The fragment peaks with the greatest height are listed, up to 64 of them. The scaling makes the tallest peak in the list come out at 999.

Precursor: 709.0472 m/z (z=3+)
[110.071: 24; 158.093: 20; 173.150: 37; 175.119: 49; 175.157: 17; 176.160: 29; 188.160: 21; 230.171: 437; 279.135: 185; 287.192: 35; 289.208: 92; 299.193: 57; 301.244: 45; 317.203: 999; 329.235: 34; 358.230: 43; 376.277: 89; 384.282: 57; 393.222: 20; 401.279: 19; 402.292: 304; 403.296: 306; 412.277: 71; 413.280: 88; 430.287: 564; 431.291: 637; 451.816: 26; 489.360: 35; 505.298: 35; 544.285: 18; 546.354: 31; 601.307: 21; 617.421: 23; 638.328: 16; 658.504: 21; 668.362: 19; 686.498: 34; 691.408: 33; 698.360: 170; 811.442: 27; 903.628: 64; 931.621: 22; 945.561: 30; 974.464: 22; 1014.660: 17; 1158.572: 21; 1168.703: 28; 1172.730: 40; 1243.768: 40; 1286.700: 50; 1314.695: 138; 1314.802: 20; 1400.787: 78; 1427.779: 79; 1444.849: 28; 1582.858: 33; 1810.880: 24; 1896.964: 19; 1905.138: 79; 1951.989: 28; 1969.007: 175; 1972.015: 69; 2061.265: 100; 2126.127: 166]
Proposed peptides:
  (tmt)-GAFYC(cam)EK(tmt)LPGPSGAGR, probability 0.90
Mods: a TMT 6/10/11-plex tag on the N-terminus, carbamidomethylation on C5 and a TMT 6/10/11-plex tag on K7 | Share of listed intensity explained: 19% | Bond coverage: 10 of 15 | Protein: Acid sphingomyelinase-like phosphodiesterase 3b (SMPDL3B, Q92485) | Order not fixed by the main ion series: C5-E6, P11-G15
Assigned peaks:
230.171 → cleaved tag
698.360 → y8
1314.695 → b7
1427.779 → b8
1286.700 → a7
175.119 → y1
358.230 → b2
287.192 → b1
505.298 → b3
1168.703 → y10
811.442 → y9
601.307 → y7
158.093 → y1-NH3
668.362 → b4
544.285 → y6

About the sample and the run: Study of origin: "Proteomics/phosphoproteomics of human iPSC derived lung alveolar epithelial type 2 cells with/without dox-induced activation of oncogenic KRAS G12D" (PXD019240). Species sampled: Homo sapiens. Digestion protease: trypsin. Mass spectrometer: Q Exactive HF-X. Processing: isotope clusters collapsed and converted to charge 1; other peaks left as measured.